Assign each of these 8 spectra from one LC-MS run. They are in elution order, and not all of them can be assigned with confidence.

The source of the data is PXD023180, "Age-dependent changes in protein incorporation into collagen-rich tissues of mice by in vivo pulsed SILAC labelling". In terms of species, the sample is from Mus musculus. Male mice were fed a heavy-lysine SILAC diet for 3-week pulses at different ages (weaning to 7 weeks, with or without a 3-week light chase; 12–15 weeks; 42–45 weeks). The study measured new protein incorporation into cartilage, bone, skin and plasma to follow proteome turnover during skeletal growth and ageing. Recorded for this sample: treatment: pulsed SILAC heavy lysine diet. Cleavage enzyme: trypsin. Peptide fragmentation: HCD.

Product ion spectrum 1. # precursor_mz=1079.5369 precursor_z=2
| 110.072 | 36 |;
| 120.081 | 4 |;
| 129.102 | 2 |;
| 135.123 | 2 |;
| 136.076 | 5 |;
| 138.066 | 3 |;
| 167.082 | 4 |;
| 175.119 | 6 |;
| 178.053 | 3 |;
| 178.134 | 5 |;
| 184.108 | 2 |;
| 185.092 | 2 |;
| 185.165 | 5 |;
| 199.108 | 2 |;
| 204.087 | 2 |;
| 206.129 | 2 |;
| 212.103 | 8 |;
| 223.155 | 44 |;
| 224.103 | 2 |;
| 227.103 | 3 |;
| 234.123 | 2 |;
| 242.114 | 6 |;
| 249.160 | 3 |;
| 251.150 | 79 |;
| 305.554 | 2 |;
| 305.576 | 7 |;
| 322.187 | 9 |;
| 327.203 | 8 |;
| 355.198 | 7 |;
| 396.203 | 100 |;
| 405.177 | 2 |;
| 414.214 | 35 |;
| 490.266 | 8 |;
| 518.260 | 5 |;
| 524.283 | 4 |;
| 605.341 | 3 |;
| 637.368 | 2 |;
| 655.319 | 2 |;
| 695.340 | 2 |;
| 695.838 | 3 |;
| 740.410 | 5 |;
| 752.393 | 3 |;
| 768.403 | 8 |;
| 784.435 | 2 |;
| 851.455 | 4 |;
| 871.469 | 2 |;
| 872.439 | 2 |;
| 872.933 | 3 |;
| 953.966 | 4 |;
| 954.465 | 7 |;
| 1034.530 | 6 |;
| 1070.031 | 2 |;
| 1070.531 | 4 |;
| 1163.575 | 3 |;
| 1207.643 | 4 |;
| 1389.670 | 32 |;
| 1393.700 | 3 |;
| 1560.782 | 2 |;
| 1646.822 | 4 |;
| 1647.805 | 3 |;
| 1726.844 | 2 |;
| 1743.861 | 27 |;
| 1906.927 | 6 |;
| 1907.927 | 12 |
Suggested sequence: HLYPSGLPEEYSFLTTFR picked at isotope +1
Probability correct: 0.99
Could also be: none found
Mods: none; Matched intensity: 85%; Bonds covered: 13 of 17; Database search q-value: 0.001; Observed mass: 2157.059 Da (M+1 peak)
Interpreted peaks: 110.072 imm H; 120.081 imm F; 136.076 imm Y; 167.082 int(PS-H2O); 175.119 y1; 185.092 int(PS); 199.108 int(PE-CO); 223.155 a2; 224.103 int(PSG-H2O); 227.103 int(PE); 242.114 int(PSG); 251.150 b2; 322.187 y2; 355.198 int(PSGL); 396.203 b3-H2O; 405.177 int(YPSG); 414.214 b3; 524.283 y4; 637.368 y5; 655.319 b6; 695.340 y11++; 695.838 y11++ M+1; 740.410 a7; 768.403 b7; 784.435 y6; 871.469 y7; 872.439 y15++; 872.933 y15++ M+1; 953.966 y16++; 954.465 y16++ M+1; 1034.530 y8; 1070.031 parent-H2O++; 1070.531 parent-NH3++; 1163.575 y9; 1389.670 y11; 1646.822 y14; 1647.805 y14 M+1; 1726.844 y15-NH3; 1743.861 y15; 1906.927 y16; 1907.927 y16 M+1

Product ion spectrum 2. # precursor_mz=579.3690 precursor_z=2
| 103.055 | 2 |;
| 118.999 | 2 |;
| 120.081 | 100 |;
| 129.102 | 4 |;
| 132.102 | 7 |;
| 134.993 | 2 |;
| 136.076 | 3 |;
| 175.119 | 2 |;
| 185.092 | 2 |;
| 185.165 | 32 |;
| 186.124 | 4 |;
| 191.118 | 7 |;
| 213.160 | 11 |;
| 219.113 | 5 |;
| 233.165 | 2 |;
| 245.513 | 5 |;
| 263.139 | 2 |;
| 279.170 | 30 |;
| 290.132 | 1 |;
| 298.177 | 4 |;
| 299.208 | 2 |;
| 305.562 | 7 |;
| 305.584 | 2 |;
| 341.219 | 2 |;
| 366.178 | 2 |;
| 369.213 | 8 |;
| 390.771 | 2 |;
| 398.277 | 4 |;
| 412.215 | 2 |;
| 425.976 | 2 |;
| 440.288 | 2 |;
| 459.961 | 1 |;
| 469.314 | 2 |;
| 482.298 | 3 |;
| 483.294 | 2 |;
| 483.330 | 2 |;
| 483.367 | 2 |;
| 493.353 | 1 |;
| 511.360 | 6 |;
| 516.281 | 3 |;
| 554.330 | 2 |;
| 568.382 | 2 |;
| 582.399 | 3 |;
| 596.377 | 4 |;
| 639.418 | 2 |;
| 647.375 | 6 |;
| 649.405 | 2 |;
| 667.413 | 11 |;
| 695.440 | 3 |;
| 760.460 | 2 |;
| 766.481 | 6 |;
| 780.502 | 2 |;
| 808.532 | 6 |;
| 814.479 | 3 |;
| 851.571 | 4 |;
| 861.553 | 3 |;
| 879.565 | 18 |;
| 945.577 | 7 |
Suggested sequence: VLGKLPSLAFL
Probability correct: 0.99
Could also be: none found
Mods: none; Precursor mass error: +1.3 ppm; Matched intensity: 75%; Bonds covered: 7 of 10; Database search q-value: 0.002; Observed mass: 1156.723 Da; Cleavage: one end was not made by the enzyme
Interpreted peaks: 120.081 imm F; 132.102 y1; 185.092 int(PS); 185.165 a2; 186.124 int(GK); 191.118 int(AF-CO); 213.160 b2; 219.113 int(AF); 279.170 y2; 298.177 int(LPS); 299.208 int(LGK); 369.213 int(PSLA); 398.277 b4; 440.288 b9++; 483.367 a5; 493.353 b5-H2O; 511.360 b5; 516.281 int(PSLAF); 647.375 y6; 695.440 b7; 760.460 y7; 808.532 b8; 851.571 a9; 861.553 b9-H2O; 879.565 b9; 945.577 y9

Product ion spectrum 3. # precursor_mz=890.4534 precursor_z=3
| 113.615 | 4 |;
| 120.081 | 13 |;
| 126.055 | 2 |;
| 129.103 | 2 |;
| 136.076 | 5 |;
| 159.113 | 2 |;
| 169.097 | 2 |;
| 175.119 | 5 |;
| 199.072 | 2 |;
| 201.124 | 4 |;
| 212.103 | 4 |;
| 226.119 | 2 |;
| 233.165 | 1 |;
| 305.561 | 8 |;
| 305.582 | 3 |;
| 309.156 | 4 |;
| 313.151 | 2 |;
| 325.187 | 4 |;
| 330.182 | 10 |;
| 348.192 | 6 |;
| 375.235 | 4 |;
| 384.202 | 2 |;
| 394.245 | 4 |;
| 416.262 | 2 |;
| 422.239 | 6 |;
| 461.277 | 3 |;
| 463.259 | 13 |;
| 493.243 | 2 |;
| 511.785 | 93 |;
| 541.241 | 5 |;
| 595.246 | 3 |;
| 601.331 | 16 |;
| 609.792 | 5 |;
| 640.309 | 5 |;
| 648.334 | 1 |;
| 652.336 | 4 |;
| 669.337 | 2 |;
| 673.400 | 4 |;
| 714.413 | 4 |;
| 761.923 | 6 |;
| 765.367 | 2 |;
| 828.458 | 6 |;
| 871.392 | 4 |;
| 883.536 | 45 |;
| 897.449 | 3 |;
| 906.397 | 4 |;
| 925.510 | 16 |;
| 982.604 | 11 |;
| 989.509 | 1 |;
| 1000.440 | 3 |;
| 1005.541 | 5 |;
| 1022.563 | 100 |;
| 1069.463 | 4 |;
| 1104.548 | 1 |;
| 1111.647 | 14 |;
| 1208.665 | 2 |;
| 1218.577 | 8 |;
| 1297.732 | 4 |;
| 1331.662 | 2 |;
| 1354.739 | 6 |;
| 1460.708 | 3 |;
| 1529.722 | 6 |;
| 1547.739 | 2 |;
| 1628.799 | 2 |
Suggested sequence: LSFLYLDHNDLESVPPNLPESLR picked at isotope +1
Probability correct: 0.90
Could also be: none found
Mods: none; Matched intensity: 68%; Bonds covered: 15 of 22; Observed mass: 2668.338 Da (M+1 peak)
Interpreted peaks: 120.081 imm F; 136.076 imm Y; 175.119 y1; 201.124 b2; 212.103 int(PN); 309.156 int(PPN); 325.187 int(PNL); 330.182 b3-H2O; 348.192 b3; 375.235 y3; 422.239 int(PPNL); 461.277 b4; 463.259 y8++; 511.785 y9++; 601.331 y5; 609.792 b10++; 648.334 int(PPNLPE); 714.413 y6; 765.367 b13-H2O++; 828.458 y7; 925.510 y8; 989.509 b8; 1005.541 y9-NH3; 1022.563 y9; 1104.548 y19++; 1208.665 y11; 1218.577 b10; 1331.662 b11; 1460.708 b12; 1529.722 b13-H2O; 1547.739 b13; 1628.799 b14-H2O

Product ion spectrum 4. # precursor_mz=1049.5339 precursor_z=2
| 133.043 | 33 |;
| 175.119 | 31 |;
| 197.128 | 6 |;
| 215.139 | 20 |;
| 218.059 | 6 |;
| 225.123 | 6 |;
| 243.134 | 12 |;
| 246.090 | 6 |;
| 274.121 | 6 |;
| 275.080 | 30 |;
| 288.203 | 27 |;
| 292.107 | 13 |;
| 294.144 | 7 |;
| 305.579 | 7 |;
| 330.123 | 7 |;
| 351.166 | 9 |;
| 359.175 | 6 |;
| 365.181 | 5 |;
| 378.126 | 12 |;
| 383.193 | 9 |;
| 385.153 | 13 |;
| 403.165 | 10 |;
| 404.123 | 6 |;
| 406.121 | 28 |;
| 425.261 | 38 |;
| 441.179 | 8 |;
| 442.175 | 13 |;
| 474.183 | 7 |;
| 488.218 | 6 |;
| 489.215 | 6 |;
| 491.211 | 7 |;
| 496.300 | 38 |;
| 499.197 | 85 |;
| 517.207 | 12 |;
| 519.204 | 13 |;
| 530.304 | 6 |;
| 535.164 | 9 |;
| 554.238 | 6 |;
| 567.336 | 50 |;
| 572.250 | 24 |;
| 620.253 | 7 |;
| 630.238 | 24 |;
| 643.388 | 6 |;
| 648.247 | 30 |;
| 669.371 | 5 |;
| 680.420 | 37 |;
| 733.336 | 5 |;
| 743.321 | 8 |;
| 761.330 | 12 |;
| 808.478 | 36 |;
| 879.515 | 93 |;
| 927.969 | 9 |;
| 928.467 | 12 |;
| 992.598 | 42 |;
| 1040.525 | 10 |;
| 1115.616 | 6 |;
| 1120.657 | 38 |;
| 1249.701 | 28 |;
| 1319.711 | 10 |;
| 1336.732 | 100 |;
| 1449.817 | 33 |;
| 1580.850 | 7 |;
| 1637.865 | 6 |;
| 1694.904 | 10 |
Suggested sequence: ELC[+57.0215]GGMISEQIAQLAAHLR picked at isotope +1
Probability correct: 0.99
Could also be: none found
Mods: carbamidomethylation on C3; Matched intensity: 85%; Bonds covered: 17 of 18; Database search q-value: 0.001; Observed mass: 2097.053 Da (M+1 peak)
Interpreted peaks: 133.043 imm C(cam); 175.119 y1; 215.139 a2; 218.059 int(C[+57.0215]G); 225.123 b2-H2O; 243.134 b2; 246.090 int(GGM); 274.121 int(LC[+57.0215]); 275.080 int(C[+57.0215]GG); 288.203 y2; 359.175 int(GGMI); 385.153 b3-H2O; 403.165 b3; 406.121 int(C[+57.0215]GGM); 425.261 y3; 442.175 b4-H2O; 489.215 a5; 496.300 y4; 499.197 b5-H2O; 517.207 b5; 567.336 y5; 620.253 a6; 630.238 b6-H2O; 648.247 b6; 680.420 y6; 733.336 a7; 743.321 b7-H2O; 761.330 b7; 808.478 y7; 879.515 y8; 927.969 y17++; 928.467 y17++ M+1; 992.598 y9; 1040.525 parent-NH3++; 1120.657 y10; 1249.701 y11; 1319.711 y12-NH3; 1336.732 y12; 1449.817 y13; 1580.850 y14; 1637.865 y15; 1694.904 y16

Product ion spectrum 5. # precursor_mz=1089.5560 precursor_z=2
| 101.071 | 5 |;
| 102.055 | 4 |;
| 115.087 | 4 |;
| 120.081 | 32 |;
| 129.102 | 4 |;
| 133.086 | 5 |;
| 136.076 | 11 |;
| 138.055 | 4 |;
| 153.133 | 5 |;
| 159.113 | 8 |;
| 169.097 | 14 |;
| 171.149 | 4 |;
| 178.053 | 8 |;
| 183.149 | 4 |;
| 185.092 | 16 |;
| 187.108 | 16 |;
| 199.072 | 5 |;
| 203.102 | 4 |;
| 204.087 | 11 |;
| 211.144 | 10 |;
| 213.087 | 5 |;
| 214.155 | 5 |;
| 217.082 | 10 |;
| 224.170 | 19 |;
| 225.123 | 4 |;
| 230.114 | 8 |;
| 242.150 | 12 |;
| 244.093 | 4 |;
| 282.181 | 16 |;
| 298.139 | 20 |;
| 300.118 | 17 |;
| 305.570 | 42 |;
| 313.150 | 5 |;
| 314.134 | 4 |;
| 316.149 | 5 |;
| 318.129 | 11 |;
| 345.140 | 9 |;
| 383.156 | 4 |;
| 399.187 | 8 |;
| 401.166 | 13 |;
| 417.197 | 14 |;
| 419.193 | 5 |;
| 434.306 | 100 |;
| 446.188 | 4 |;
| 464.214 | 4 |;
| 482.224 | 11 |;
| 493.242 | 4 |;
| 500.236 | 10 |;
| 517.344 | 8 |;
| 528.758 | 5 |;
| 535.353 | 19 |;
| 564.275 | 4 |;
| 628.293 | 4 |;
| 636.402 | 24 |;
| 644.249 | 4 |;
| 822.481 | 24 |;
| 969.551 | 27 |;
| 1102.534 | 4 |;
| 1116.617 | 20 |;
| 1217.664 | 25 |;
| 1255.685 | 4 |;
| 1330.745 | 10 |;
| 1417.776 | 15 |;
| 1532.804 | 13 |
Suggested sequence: VSETTQDSLTFFWTTPLAK[+6.0201]
Probability correct: 0.99
Could also be: none found
Mods: a heavy SILAC label on K19; Precursor mass error: -0.6 ppm; Matched intensity: 75%; Bonds covered: 15 of 18; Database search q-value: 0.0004; Observed mass: 2177.097 Da
Interpreted peaks: 101.071 imm Q; 102.055 imm E; 120.081 imm F; 153.133 y1; 159.113 a2; 169.097 b2-H2O; 183.149 int(PL-CO); 185.092 int(TT-H2O); 187.108 b2; 199.072 int(SE-H2O); 203.102 int(TT); 211.144 int(PL); 217.082 int(SE); 224.170 y2; 230.114 int(TQ); 244.093 int(QD); 282.181 int(PLA); 298.139 b3-H2O; 300.118 int(SET-H2O); 316.149 b3; 318.129 int(SET); 345.140 int(TQD); 399.187 b4-H2O; 417.197 b4; 434.306 y4; 446.188 int(TTQD); 500.236 b5-H2O; 517.344 y5-H2O; 535.353 y5; 628.293 b6-H2O; 636.402 y6; 822.481 y7; 969.551 y8; 1116.617 y9; 1217.664 y10; 1330.745 y11; 1417.776 y12; 1532.804 y13

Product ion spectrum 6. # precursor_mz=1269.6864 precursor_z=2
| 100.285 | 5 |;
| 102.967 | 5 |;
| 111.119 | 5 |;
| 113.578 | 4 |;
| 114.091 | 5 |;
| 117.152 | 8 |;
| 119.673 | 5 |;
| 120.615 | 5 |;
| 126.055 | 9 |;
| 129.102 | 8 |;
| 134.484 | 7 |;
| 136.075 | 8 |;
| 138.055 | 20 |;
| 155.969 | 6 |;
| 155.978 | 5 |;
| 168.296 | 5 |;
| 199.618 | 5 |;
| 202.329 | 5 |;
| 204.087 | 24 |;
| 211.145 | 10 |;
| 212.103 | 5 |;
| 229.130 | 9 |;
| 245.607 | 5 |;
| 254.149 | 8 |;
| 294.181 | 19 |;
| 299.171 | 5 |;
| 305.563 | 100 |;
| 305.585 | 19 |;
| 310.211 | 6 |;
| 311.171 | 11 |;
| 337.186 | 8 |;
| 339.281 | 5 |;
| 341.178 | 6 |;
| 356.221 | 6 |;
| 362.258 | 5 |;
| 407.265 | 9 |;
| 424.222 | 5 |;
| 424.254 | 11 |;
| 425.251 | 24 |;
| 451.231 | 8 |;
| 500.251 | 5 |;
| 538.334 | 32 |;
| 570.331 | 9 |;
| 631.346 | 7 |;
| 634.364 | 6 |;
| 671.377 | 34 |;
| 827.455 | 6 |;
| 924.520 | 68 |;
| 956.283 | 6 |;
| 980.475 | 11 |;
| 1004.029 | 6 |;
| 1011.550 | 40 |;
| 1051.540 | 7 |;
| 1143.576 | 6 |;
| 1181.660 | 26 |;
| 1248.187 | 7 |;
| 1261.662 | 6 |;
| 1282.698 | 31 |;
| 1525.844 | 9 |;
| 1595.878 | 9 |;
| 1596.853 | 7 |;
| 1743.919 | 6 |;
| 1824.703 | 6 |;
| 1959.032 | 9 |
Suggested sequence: LPVNRN[+0.9840]TFAEITGLSPGVTYLFK
Probability correct: 0.60
Could also be: LPVN[+0.9840]RNTFAEITGLSPGVTYLFK (confidence 0.25)
Observed mass: 2537.358 Da
Interpreted peaks for the leading candidate: 129.102 y1-H2O; 136.075 imm Y; 211.145 b2; 254.149 int(PGV); 294.181 y2; 310.211 b3; 311.171 int(PVN); 341.178 int(SPGV); 407.265 y3; 424.222 int(YLF); 424.254 b4; 570.331 y4; 631.346 int(PGVTYL); 671.377 y5; 827.455 y7; 924.520 y8; 1011.550 y9; 1143.576 b10; 1181.660 y11; 1282.698 y12; 1595.878 y15; 1596.853 b15-H2O; 1959.032 y18

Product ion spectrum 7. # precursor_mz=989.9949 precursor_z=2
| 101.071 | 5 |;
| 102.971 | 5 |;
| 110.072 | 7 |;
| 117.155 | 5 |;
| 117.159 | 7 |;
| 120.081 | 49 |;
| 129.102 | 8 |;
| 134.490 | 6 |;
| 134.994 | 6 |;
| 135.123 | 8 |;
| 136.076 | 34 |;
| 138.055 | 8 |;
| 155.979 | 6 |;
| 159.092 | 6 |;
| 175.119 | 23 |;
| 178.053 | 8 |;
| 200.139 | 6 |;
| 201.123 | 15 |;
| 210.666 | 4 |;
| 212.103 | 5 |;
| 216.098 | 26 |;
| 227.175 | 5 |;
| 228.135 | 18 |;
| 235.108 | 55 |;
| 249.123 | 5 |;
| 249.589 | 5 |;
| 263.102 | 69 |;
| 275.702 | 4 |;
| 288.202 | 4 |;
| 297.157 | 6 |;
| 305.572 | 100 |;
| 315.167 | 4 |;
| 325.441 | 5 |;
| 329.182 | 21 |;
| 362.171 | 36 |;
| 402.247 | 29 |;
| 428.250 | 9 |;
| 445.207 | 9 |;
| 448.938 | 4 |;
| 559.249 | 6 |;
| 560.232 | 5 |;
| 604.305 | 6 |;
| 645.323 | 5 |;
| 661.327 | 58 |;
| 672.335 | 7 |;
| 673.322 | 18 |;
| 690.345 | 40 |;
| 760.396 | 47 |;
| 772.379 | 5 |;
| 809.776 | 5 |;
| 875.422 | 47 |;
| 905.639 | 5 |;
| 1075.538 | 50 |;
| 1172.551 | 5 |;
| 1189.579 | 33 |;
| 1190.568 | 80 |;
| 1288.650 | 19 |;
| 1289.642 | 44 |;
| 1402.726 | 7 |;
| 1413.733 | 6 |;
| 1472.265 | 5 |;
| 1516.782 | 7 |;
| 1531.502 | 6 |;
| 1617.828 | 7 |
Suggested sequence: DFVTNLVN[+0.9840]SLDVGSDNIR
Probability correct: 0.90
Could also be: none found
Mods: deamidation on N8; Precursor mass error: +5.5 ppm; Matched intensity: 70%; Bonds covered: 13 of 17; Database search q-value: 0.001; Observed mass: 1977.975 Da
Interpreted peaks: 120.081 imm F; 175.119 y1; 200.139 int(NL-CO); 201.123 int(VT); 216.098 int(TN); 228.135 int(NL); 235.108 a2; 263.102 b2; 288.202 y2; 297.157 int(VTN-H2O); 315.167 int(VTN); 329.182 int(TNL); 362.171 b3; 402.247 y3; 428.250 int(VTNL); 445.207 b4-H2O; 559.249 b5-H2O; 560.232 b5-NH3; 604.305 y5; 645.323 y12++; 661.327 y6; 672.335 b6-H2O; 673.322 b6-NH3; 690.345 b6; 760.396 y7; 875.422 y8; 1075.538 y10; 1172.551 y11-H2O; 1190.568 y11; 1289.642 y12; 1402.726 y13

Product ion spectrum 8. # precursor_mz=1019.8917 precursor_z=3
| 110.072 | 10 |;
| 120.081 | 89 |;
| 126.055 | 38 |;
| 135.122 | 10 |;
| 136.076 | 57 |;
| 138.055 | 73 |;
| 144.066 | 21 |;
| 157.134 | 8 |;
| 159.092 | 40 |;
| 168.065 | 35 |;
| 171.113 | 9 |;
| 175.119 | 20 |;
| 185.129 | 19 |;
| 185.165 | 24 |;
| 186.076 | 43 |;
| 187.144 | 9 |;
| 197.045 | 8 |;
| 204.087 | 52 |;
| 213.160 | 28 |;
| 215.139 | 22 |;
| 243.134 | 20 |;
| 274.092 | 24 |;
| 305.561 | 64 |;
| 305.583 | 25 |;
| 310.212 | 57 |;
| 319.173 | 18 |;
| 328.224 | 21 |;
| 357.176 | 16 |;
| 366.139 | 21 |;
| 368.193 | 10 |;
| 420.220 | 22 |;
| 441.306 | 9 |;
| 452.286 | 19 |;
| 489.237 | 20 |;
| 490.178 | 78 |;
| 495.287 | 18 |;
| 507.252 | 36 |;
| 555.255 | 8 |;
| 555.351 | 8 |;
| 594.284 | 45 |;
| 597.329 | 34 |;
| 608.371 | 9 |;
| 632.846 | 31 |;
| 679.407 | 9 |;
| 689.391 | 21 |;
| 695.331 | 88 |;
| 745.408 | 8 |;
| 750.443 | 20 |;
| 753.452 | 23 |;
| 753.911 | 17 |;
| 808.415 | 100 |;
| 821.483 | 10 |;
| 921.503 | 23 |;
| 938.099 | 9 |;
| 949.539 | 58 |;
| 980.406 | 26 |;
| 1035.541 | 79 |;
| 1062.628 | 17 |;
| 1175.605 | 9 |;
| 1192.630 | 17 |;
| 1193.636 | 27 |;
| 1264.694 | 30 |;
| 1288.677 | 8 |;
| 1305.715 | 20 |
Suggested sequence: LTLLGGPTPNTGAALEFVLRN[+0.9840]ILTSSTGSR
Probability correct: 0.75
Could also be: LTLLGGPTPNTGAALEFVLRNILTSSTGSR picked at isotope +1 (confidence 0.05); LTLLGGPTPN[+0.9840]TGAALEFVLRNILTSSTGSR (confidence 0.05)
Observed mass: 3056.653 Da
Interpreted peaks for the leading candidate: 120.081 imm F; 175.119 y1; 187.144 a2; 215.139 b2; 310.212 b3-H2O; 319.173 y3; 328.224 b3; 420.220 y4; 441.306 b4; 489.237 y5-H2O; 507.252 y5; 555.351 b6; 594.284 y6; 695.331 y7; 753.452 b8; 808.415 y8; 921.503 y9; 1192.630 y11; 1264.694 b14; 1288.677 y12-NH3; 1305.715 y12